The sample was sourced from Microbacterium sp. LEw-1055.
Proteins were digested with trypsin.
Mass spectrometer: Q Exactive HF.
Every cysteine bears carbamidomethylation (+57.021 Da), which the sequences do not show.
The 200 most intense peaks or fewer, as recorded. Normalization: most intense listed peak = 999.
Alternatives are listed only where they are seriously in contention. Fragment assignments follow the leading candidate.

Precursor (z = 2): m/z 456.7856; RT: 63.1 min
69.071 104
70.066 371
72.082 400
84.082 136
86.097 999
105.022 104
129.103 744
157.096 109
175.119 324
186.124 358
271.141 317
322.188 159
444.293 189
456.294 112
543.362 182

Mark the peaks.
175.119 (y1 +R), 444.293 (y4 +GLV), 543.362 (y5 +V), 157.096 (b2 +GV), 271.141 (b3 +N), 129.103 (a2), 72.082 (imm. V), 86.097 (imm. L/I)

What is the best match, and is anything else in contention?
1. GVNVVGLVR, 99%

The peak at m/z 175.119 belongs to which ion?
What appears at m/z 175.119 is y1, namely the last residue (R), charge 1+.

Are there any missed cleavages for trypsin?
Missed sites: 0.